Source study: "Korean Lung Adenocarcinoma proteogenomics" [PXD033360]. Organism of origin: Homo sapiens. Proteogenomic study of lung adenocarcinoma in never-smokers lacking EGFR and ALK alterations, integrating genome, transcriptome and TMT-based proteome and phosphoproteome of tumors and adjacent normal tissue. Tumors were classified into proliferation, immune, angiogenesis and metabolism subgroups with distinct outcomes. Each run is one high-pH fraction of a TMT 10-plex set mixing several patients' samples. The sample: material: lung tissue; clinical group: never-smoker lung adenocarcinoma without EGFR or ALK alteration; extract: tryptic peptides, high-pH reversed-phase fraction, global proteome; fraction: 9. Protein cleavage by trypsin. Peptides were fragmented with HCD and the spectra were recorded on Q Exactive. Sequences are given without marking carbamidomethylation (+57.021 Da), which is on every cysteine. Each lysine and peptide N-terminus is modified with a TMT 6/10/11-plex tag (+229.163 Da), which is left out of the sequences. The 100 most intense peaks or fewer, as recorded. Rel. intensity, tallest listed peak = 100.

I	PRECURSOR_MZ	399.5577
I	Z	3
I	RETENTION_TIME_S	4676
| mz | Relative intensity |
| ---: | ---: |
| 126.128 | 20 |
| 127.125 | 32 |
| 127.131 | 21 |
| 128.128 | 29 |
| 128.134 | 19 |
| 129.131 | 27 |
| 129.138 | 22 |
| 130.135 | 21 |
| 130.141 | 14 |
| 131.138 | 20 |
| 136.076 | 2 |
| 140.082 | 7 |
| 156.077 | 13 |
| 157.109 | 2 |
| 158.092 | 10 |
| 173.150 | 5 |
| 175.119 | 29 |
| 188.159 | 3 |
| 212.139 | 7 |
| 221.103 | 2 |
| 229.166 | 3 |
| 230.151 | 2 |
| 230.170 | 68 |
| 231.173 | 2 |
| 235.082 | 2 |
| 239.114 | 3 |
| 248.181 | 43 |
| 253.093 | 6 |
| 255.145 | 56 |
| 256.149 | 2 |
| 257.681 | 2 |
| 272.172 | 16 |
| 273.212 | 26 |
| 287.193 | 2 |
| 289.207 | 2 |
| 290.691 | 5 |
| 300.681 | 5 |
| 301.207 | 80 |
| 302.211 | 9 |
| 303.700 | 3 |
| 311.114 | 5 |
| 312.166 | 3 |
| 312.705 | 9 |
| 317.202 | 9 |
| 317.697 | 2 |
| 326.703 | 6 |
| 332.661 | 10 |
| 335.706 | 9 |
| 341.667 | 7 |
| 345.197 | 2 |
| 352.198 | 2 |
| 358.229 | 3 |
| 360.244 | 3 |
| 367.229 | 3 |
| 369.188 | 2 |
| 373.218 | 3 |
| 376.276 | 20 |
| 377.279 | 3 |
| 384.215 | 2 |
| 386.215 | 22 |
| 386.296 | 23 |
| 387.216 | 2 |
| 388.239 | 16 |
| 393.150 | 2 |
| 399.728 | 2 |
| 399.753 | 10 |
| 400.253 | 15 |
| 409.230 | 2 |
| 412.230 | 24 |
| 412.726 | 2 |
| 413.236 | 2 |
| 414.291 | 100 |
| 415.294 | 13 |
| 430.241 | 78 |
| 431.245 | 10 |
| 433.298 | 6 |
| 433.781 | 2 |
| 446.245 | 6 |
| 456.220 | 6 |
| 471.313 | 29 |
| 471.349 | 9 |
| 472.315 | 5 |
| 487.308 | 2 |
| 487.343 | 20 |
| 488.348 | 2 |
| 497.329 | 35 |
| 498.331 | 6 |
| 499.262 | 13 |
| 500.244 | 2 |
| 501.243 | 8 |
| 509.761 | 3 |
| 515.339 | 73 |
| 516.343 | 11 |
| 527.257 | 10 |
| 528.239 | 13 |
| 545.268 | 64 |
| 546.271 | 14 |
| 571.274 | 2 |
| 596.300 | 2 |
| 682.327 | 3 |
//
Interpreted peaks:
| m/z | ion |
|---|---|
| 175.119 | y1 |
| 272.172 | y2 |
| 373.218 | y3 |
| 430.241 | y4 |
| 545.268 | y5 |
| 682.327 | y6 |
| 341.667 | y6^2+ |
| 301.207 | b1 |
| 414.291 | b2 |
| 515.339 | b3 |
| 326.703 | b4^2+ |
| 384.215 | b5^2+ |
| 412.726 | b6^2+ |
| 157.109 | y1-18 |
| 158.092 | y1-17 |
| 255.145 | y2-17 |
| 412.230 | y4-18 |
| 527.257 | y5-18 |
| 528.239 | y5-17 |
| 332.661 | y6-18^2+ |
| 497.329 | b3-18 |
| 317.697 | b4-18^2+ |
| 273.212 | a1 |
| 386.296 | a2 |
| 487.343 | a3 |
| 221.103 | int. TH-18 |
| 239.114 | int. TH |
| 253.093 | int. HN[+0.9840] |
| 352.198 | int. LTH |
| 230.170 | cleaved tag |
| 126.128 | reporter ion |
| 127.125 | reporter ion |
| 127.131 | reporter ion |
| 128.128 | reporter ion |
| 128.134 | reporter ion |
| 129.131 | reporter ion |
| 129.138 | reporter ion |
| 130.135 | reporter ion |
| 130.141 | reporter ion |
| 131.138 | reporter ion |
| 231.173 | cleaved tag M+1 |
| 256.149 | y2-17 M+1 |
| 302.211 | b1 M+1 |
| 413.236 | y4-18 M+1 |
| 415.294 | b2 M+1 |
| 431.245 | y4 M+1 |
| 488.348 | a3 M+1 |
| 498.331 | b3-18 M+1 |
| 516.343 | b3 M+1 |
| 546.271 | y5 M+1 |
Leading candidate: ALTHN[+0.9840]GTPR 99%
Modified residues: deamidation on N5; Elemental formula: C48[13C]4H86N15[15N]O16; Theoretical neutral mass: 1195.6512 Da; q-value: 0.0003; Protein match: Ras-related GTP-binding protein C (RRAGC, Q9HB90); Organism: Homo sapiens; Observed mass: 1195.651 Da